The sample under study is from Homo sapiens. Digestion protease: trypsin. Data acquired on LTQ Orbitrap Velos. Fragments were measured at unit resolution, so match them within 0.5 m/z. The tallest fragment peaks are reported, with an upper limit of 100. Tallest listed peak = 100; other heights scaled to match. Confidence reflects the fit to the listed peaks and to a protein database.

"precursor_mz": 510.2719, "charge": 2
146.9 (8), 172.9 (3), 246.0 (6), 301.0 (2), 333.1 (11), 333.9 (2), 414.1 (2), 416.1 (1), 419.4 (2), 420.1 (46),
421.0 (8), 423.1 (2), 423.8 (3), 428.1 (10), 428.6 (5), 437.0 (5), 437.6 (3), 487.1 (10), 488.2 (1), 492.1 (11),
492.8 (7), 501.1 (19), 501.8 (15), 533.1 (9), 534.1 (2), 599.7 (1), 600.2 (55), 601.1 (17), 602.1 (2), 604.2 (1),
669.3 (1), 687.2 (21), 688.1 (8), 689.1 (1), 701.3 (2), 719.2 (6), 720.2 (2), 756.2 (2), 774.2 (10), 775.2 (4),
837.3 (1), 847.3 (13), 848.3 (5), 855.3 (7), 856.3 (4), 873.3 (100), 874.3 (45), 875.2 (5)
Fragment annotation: 146.9 -> y1, 246.0 -> y2, 333.1 -> y3, 420.1 -> y4, 533.1 -> y5, 719.2 -> y7, 847.3 -> y8, 172.9 -> b2, 301.0 -> b3, 487.1 -> b5, 600.2 -> b6, 687.2 -> b7, 774.2 -> b8, 873.3 -> b9, 437.0 -> b9++, 669.3 -> b7-H2O, 855.3 -> b9-H2O, 428.1 -> b9-H2O++, 501.1 -> p-H2O++, 421.0 -> y4 13C, 488.2 -> b5 13C, 534.1 -> y5 13C, 601.1 -> b6 13C, 688.1 -> b7 13C, 720.2 -> y7 13C, 775.2 -> b8 13C, 848.3 -> y8 13C, 874.3 -> b9 13C
Likeliest peptide: TAKDALSSVQ 0.99
Theoretical neutral mass: 1018.5295 Da; Matched intensity: 86%; Protein: Apolipoprotein C-III (APOC3, P02656); Location: 42-51; Taxon: Homo sapiens; Precursor neutral mass: 1018.529 Da; Stretches of unproven order: T1-A2, D4-A5